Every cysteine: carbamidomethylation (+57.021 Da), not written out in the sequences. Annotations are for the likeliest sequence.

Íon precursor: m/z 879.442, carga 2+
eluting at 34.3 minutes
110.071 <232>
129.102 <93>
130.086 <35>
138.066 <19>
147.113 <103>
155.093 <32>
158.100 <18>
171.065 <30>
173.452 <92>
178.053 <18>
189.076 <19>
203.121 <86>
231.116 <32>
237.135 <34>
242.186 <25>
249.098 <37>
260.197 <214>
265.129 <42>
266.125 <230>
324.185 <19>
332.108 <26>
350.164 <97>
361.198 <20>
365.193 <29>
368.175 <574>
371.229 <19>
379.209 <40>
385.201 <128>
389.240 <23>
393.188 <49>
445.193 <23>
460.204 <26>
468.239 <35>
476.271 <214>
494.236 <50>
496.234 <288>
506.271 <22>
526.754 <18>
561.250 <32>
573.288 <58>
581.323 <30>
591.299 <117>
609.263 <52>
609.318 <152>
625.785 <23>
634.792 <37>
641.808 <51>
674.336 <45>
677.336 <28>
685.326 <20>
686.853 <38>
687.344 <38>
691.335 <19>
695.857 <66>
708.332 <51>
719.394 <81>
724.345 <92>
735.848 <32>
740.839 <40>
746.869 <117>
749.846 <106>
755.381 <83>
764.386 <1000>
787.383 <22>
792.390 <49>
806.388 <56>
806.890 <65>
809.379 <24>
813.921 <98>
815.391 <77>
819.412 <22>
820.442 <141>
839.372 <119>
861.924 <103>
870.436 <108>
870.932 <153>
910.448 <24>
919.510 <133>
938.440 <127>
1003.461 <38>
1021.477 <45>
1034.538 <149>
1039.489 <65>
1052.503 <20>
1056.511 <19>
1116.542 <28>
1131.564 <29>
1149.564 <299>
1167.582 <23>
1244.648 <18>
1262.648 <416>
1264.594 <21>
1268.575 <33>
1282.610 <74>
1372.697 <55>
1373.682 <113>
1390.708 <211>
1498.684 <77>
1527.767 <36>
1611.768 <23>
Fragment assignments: 110.071: Imm-H, 129.102: y1-H2O, 130.086: y1-NH3, 147.113: y1, 203.121: a2, 231.116: b2, 237.135: int(VH), 242.186: y2-H2O, 260.197: y2, 266.125: int(HQ), 332.108: int(DSE), 350.164: b3-H2O, 365.193: int(VHQ), 368.175: b3, 371.229: y3-H2O, 379.209: int(HQL), 389.240: y3, 445.193: int(DSEI), 460.204: int(KDSE), 468.239: a4, 476.271: y4, 494.236: int(HQLD), 496.234: b4, 573.288: y5-H2O, 581.323: a5, 591.299: y5, 609.318: b5, 641.808: b11++, 685.326: b12++, 686.853: y12-H2O++, 687.344: y12-NH3++, 695.857: y12++, 719.394: y6, 724.345: b6, 740.839: b13-H2O++, 749.846: b13++, 755.381: y13-H2O++, 764.386: y13++, 806.388: b14++, 806.890: b14++ M+1, 813.921: y14++, 820.442: y7, 839.372: b7, 870.436: p-H2O++, 870.932: p-NH3++, 910.448: a8, 919.510: y8, 938.440: b8, 1021.477: b9-H2O, 1034.538: y9, 1039.489: b9, 1131.564: y10-H2O, 1149.564: y10, 1167.582: b10, 1244.648: y11-H2O, 1262.648: y11, 1264.594: b11-H2O, 1282.610: b11, 1372.697: y12-H2O, 1373.682: y12-NH3, 1390.708: y12, 1498.684: b13, 1527.767: y13, 1611.768: b14
Interpretation: MVHQLDDVTKDSEIK (confident, 99%)
Modifications: none; Molecular formula: C74H124N20O27S; Bonds covered: 14 of 14; Organism: Sulfurospirillum multivorans; Neutral mass: 1756.869 Da

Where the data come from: Species listed for the study: Sulfurospirillum multivorans and Sulfurospirillum cavolei NBRC 109482. The sample: material: cells; extract: crude extract, short SDS gel cleanup. Digestion of the proteins employed trypsin. The peptide ions were fragmented by HCD; the mass spectrometer was Orbitrap Fusion.